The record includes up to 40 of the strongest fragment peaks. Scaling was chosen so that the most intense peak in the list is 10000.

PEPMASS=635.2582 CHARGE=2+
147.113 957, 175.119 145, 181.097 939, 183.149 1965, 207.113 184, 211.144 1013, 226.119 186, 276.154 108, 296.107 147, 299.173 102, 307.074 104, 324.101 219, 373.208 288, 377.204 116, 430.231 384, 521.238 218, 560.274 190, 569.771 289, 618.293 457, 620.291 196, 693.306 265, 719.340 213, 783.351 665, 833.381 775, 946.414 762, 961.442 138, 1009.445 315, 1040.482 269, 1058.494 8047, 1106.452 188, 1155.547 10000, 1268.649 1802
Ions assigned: y1 +K at 147.11, y2 +E at 276.15, y3 +T at 377.20, y5 +NE at 620.29, y6 +Y at 783.35, y7 +Y at 946.41, y8 +C(cam) at 1106.45, b2 +YC(cam) at 324.10, a2 at 296.11
Matches:
1) YC(cam)YYNETEK (prob. 90%)
Calculated mass: 1268.5020 Da | Error: -0.1 ppm | Explained intensity: 11% | Protein: RNA cytidine acetyltransferase (nath-10, O01757) | Species: Caenorhabditis elegans | Observed mass: 1268.502 Da

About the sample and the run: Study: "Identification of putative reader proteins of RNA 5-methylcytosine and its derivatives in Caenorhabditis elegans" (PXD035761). This sample is of Caenorhabditis elegans origin. The sample: material: whole worm lysate, RNA bait pulldown; time: gravid adult; medium: NGM plates with E. coli HB101. Digestion protease: trypsin. The experiment used Q Exactive as its mass spectrometer. Fragment peaks have been charge-reduced to 1+ wherever their charge could be determined.